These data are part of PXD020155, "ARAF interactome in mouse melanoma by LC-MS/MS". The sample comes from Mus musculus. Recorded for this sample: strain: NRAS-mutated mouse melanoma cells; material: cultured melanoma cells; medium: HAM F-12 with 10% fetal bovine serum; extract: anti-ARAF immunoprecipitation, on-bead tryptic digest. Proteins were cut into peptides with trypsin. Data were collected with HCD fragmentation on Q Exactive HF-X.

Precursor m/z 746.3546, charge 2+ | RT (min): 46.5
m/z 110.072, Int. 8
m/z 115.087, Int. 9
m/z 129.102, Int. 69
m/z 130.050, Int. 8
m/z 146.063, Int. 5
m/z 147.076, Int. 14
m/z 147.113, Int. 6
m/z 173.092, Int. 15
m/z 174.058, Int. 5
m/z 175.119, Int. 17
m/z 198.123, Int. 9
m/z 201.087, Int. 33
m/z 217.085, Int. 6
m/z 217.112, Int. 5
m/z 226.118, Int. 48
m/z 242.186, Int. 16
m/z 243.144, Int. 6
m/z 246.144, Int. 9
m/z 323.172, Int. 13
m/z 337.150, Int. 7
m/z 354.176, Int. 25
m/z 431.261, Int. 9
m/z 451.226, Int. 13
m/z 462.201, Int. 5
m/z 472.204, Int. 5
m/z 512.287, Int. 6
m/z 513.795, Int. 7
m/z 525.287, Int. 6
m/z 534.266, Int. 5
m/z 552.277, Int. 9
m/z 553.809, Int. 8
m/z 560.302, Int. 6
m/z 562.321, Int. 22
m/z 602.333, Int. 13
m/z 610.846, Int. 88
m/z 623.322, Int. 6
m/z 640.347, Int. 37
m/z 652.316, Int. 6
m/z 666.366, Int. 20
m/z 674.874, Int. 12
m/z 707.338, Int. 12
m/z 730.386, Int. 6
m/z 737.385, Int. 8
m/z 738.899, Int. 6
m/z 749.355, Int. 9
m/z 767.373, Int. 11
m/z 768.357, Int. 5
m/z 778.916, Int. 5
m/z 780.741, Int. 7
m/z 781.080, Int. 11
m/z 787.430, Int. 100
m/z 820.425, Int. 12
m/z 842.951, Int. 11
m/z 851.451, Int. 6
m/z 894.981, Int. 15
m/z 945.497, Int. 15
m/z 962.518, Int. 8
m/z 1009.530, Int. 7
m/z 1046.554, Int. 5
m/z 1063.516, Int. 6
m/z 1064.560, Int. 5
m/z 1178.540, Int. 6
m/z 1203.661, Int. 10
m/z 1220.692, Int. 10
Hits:
1. AELDNELM(+15.99)EGKVQ, 0.99
Chemical formula: C61H102N16O25S
Calculated mass: 1490.6923 Da
Cleavages seen: 9 of 12
Specificity: one end was not made by the enzyme
Peak labels:
m/z 110.072, Int. 8 <?>
m/z 115.087, Int. 9 <?>
m/z 129.102, Int. 69 <?>
m/z 130.050, Int. 8 <y1-NH3>
m/z 146.063, Int. 5 <?>
m/z 147.076, Int. 14 <y1>
m/z 147.113, Int. 6 <?>
m/z 173.092, Int. 15 <a2>
m/z 174.058, Int. 5 <?>
m/z 175.119, Int. 17 <?>
m/z 198.123, Int. 9 <?>
m/z 201.087, Int. 33 <b2>
m/z 217.085, Int. 6 <?>
m/z 217.112, Int. 5 <?>
m/z 226.118, Int. 48 <?>
m/z 242.186, Int. 16 <?>
m/z 243.144, Int. 6 <?>
m/z 246.144, Int. 9 <y2>
m/z 323.172, Int. 13 <?>
m/z 337.150, Int. 7 <?>
m/z 354.176, Int. 25 <y6++>
m/z 431.261, Int. 9 <y4>
m/z 451.226, Int. 13 <?>
m/z 462.201, Int. 5 <?>
m/z 472.204, Int. 5 <?>
m/z 512.287, Int. 6 <?>
m/z 513.795, Int. 7 <?>
m/z 525.287, Int. 6 <?>
m/z 534.266, Int. 5 <?>
m/z 552.277, Int. 9 <?>
m/z 553.809, Int. 8 <?>
m/z 560.302, Int. 6 <y5>
m/z 562.321, Int. 22 <?>
m/z 602.333, Int. 13 <?>
m/z 610.846, Int. 88 <?>
m/z 623.322, Int. 6 <?>
m/z 640.347, Int. 37 <?>
m/z 652.316, Int. 6 <?>
m/z 666.366, Int. 20 <?>
m/z 674.874, Int. 12 <?>
m/z 707.338, Int. 12 <y6>
m/z 730.386, Int. 6 <?>
m/z 737.385, Int. 8 <?>
m/z 738.899, Int. 6 <?>
m/z 749.355, Int. 9 <?>
m/z 767.373, Int. 11 <?>
m/z 768.357, Int. 5 <?>
m/z 778.916, Int. 5 <?>
m/z 780.741, Int. 7 <?>
m/z 781.080, Int. 11 <?>
m/z 787.430, Int. 100 <?>
m/z 820.425, Int. 12 <y7>
m/z 842.951, Int. 11 <?>
m/z 851.451, Int. 6 <?>
m/z 894.981, Int. 15 <?>
m/z 945.497, Int. 15 <?>
m/z 962.518, Int. 8 <?>
m/z 1009.530, Int. 7 <?>
m/z 1046.554, Int. 5 <?>
m/z 1063.516, Int. 6 <y9>
m/z 1064.560, Int. 5 <?>
m/z 1178.540, Int. 6 <y10>
m/z 1203.661, Int. 10 <?>
m/z 1220.692, Int. 10 <?>